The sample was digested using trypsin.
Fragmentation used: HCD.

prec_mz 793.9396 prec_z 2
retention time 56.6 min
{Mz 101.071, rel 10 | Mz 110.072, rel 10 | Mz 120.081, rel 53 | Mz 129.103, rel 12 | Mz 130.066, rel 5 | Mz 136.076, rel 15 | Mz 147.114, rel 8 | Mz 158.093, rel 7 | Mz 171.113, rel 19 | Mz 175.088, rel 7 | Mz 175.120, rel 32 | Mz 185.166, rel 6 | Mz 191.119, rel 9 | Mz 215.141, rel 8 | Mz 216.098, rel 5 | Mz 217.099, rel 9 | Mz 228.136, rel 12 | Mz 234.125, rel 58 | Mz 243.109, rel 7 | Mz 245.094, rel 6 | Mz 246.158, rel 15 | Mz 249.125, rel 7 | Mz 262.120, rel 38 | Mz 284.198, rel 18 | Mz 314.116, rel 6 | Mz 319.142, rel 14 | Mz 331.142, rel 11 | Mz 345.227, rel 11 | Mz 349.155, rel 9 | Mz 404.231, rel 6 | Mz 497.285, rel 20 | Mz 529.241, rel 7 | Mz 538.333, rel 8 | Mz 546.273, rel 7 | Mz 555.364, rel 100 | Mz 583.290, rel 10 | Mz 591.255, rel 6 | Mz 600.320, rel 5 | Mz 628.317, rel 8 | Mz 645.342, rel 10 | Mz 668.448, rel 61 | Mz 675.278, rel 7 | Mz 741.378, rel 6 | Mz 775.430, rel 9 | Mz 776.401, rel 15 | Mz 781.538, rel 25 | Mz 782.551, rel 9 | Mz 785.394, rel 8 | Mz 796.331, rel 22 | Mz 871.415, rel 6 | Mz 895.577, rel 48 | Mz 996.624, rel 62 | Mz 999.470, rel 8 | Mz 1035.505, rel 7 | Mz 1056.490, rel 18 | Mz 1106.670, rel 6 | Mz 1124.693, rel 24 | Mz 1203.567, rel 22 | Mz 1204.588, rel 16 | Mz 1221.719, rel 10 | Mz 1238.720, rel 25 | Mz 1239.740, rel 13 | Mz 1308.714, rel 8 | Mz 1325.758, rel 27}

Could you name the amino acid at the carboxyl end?
Arginine, symbol R.

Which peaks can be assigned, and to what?
175.12 -> y1 +R, 246.16 -> y2 +A, 345.23 -> y3 +V, 555.36 -> y5 +PI, 668.45 -> y6 +L, 781.54 -> y7 +I, 895.58 -> y8 +N, 996.62 -> y9 +T, 1124.69 -> y10 +Q, 1238.72 -> y11 +N, 1325.76 -> y12 +S, 262.12 -> b2 +NF, 349.16 -> b3 +S, 591.26 -> b5 +NQ, 158.09 -> y1-NH3, 538.33 -> y5-NH3, 1106.67 -> y10-H2O, 245.09 -> b2-NH3, 331.14 -> b3-H2O, 675.28 -> b6-NH3, 234.13 -> a2, 171.11 -> internal VA, 216.10 -> internal TN, 228.14 -> internal NI, 243.11 -> internal NQ, 284.20 -> internal IVA, 101.07 -> imm. Q, 120.08 -> imm. F

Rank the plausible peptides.
  NFSNQTNILPIVAR (high)

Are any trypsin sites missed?
There are none.

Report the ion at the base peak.
m/z 555.364 is identified as y5, representing the last 5 residues (PIVAR), charge 1+.